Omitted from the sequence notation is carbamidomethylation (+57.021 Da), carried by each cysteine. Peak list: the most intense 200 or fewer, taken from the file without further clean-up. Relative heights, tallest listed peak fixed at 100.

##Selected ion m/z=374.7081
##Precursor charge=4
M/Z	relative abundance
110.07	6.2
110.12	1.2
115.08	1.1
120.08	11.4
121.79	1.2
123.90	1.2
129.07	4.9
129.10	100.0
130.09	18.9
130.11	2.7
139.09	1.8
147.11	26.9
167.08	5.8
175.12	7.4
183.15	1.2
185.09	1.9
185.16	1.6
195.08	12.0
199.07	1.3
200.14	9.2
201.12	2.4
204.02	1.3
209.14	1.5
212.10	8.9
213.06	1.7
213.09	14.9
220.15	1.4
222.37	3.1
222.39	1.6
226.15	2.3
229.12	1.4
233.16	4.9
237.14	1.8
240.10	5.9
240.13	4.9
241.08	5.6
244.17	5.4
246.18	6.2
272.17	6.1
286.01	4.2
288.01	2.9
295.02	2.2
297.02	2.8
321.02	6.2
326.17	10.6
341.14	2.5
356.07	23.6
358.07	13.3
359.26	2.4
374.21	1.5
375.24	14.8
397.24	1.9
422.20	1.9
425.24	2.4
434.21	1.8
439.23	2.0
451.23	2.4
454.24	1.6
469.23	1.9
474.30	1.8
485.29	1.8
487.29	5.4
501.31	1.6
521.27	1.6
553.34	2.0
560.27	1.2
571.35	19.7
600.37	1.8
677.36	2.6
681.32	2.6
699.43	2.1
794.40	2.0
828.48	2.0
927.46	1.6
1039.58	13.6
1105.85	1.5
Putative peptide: QEAKPNEKPDLVK
Confidence in the match: confident, 99%
Modifications: none
Chemical formula: C65H110N18O22
Calculated monoisotopic mass: 1494.8042 Da
Explained intensity: 50%
Cleavages seen: 8 of 12
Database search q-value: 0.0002
Source protein: 40S ribosomal protein S15 (BJF96_g7752, A0A2J8ES41)
Observed mass: 1494.803 Da
Order taken from the database: Q1-K4, P5-N6
Matched peaks:
m/z 129.10: y1-H2O+
m/z 130.09: y1-NH3+
m/z 130.11: y1-H2O+ iso1
m/z 147.11: y1+
m/z 240.10: b2-H2O+
m/z 241.08: b2-NH3+
m/z 246.18: y2+
m/z 326.17: int PDL
m/z 341.14: int PNE
m/z 359.26: y3+
m/z 425.24: int PDLV
m/z 439.23: b4-H2O+
m/z 454.24: b8-H2O++
m/z 474.30: y4+
m/z 553.34: y5-H2O+
m/z 560.27: b10-H2O++
m/z 571.35: y5+
m/z 681.32: int PNEKPD
m/z 699.43: y6+
m/z 828.48: y7+
m/z 1039.58: y9+

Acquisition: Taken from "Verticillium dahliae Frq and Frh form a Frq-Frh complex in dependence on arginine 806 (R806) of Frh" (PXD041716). The analysed material came from Verticillium dahliae JR2. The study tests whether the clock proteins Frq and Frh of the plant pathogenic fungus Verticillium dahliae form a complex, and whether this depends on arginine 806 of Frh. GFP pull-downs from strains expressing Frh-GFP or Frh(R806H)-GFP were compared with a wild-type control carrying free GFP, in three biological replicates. The sample: strain: JR2; material: mycelium; medium: simulated xylem medium; time: 2 days; extract: GFP pull-down eluate. Digest: trypsin. Tandem mass spectra were obtained on Q Exactive HF. Fragment m/z values are singly charged equivalents where a charge could be assigned, and as recorded otherwise.